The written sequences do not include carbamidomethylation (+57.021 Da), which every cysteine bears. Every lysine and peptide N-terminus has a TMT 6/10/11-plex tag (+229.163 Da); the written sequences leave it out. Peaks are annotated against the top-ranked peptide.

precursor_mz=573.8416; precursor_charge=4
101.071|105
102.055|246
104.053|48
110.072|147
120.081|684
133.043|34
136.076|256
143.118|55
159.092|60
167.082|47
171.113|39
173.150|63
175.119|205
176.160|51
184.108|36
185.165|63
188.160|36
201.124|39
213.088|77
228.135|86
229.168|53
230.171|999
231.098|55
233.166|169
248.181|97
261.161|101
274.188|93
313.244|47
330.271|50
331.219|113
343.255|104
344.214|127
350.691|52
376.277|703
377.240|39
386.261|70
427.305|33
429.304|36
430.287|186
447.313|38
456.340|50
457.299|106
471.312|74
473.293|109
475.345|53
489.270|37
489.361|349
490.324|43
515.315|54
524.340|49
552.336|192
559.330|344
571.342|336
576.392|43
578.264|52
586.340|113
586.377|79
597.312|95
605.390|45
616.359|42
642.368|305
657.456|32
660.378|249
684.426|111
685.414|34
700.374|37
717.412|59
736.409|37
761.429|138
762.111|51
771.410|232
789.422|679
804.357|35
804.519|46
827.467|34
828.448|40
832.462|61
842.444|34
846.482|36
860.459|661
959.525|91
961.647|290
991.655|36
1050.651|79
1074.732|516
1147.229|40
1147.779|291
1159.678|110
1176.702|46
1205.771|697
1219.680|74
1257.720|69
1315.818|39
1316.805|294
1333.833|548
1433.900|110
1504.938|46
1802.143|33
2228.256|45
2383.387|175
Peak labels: 376.277 -> y1 +K | 489.361 -> y2 +I | 961.647 -> y4 +KD | 1074.732 -> y5 +L | 1205.771 -> y6 +M | 1333.833 -> y7 +Q | 331.219 -> b1 +T | 430.287 -> b2 +V | 559.330 -> b3 +E | 660.378 -> b4 +T | 789.422 -> b5 +E | 860.459 -> b6 +A | 959.525 -> b7 +V | 586.377 -> y3-H2O | 1315.818 -> y7-H2O | 1316.805 -> y7-NH3 | 642.368 -> b4-H2O | 771.410 -> b5-H2O | 842.444 -> b6-H2O | 761.429 -> a5 | 832.462 -> a6 | 143.118 -> int. AV-CO | 171.113 -> int. AV | 213.088 -> int. ET-H2O | 228.135 -> int. VQ | 231.098 -> int. ET | 473.293 -> int. KD | 101.071 -> Imm-Q | 102.055 -> Imm-E | 104.053 -> Imm-M | 230.171 -> cleaved tag
Putative IDs:
1) TVETEAVQMLKDIK, 99%
Modifications: only the fixed ones
Molecular formula: C93[13C]12H181N20[15N]3O30S
Calculated monoisotopic mass: 2291.3379 Da
Mass error: -0.3 ppm
Share of listed intensity explained: 59%
Protein: Serine/threonine-protein phosphatase 2A 56 kDa regulatory subunit delta isoform (PPP2R5D, Q14738)
Location: 550-563
Organism: Homo sapiens
Order taken from the database: K11-D12

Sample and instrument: The material is from Homo sapiens. Experimental condition: strain: iPSC line with NKX2-1 GFP and SFTPC tdTomato reporters; material: iPSC-derived alveolar epithelial type 2 cells; genotype: doxycycline-inducible KRAS G12D in AAVS1; extract: whole proteome; tmt mix: doxycycline vs vehicle. Digestion enzyme: trypsin. Instrument for these spectra: Q Exactive HF-X. Fragment m/z values are singly charged equivalents where a charge could be assigned, and as recorded otherwise.